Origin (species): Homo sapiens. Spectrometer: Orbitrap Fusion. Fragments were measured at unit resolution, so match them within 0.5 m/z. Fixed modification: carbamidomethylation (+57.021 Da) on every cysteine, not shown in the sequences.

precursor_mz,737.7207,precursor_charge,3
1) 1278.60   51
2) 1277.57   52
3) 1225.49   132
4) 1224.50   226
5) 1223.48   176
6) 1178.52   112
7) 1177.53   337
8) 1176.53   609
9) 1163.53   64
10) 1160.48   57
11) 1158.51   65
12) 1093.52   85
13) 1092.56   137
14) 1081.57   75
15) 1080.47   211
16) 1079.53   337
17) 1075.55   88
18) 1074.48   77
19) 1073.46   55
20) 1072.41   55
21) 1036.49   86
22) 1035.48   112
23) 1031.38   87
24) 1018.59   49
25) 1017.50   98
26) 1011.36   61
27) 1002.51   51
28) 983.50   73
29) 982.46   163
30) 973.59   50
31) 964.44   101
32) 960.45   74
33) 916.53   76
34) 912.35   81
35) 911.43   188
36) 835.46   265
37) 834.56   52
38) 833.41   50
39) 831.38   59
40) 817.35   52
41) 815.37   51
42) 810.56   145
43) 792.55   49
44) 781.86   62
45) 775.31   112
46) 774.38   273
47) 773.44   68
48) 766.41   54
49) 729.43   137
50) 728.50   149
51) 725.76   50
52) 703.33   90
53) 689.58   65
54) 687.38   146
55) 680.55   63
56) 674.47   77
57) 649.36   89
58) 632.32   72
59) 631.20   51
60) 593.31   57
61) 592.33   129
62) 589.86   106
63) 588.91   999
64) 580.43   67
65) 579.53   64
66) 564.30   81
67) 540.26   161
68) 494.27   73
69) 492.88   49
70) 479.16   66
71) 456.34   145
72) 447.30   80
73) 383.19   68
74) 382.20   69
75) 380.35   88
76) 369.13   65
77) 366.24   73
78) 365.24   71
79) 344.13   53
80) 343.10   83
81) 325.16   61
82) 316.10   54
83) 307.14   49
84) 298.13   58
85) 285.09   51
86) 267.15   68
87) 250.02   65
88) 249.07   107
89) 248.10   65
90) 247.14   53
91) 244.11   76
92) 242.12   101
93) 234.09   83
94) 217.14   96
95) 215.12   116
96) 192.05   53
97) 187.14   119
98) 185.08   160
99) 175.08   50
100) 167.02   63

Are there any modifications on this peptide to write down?
Yes, list a heavy SILAC label on K1 and a heavy SILAC label on R21.

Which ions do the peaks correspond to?
185.08 is y1 | 298.13 is y2 | 687.38 is y6 | 774.38 is y7 | 911.43 is y8 | 456.34 is y8++ | 982.46 is y9 | 1079.53 is y10 | 540.26 is y10++ | 1176.53 is y11 | 588.91 is y11++ | 1277.57 is y12 | 781.86 is y15++ | 810.56 is y16++ | 479.16 is b4 | 592.33 is b5 | 649.36 is b6 | 325.16 is b6++ | 833.41 is b8 | 1035.48 is b10 | 382.20 is y3-NH3 | 964.44 is y9-H2O | 247.14 is b2-H2O | 632.32 is b6-NH3 | 1017.50 is b10-H2O | 564.30 is a5 | 593.31 is b5 iso1 | 775.31 is y7 iso1 | 912.35 is y8 iso1 | 983.50 is y9 iso1 | 1018.59 is b10-H2O iso1 | 1036.49 is b10 iso1 | 1080.47 is y10 iso1 | 1177.53 is y11 iso1 | 1278.60 is y12 iso1

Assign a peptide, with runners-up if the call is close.
K(+8)QDVLGPSTTPPAHSSSNTIR(+10)
Confidence: 99%
Alternative assignments: -

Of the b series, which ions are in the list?
b4, b5, b6, b8 and b10.

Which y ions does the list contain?
y1, y2, y6, y7, y8, y9, y10, y11, y12, y15 and y16.

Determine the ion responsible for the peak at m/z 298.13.
The ion at m/z 298.13 is y2, corresponding to the last 2 residues (IR), charge 1+.

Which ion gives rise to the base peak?
That peak, m/z 588.91, is y11++: the last 11 residues (PPAHSSSNTIR), charge 2+.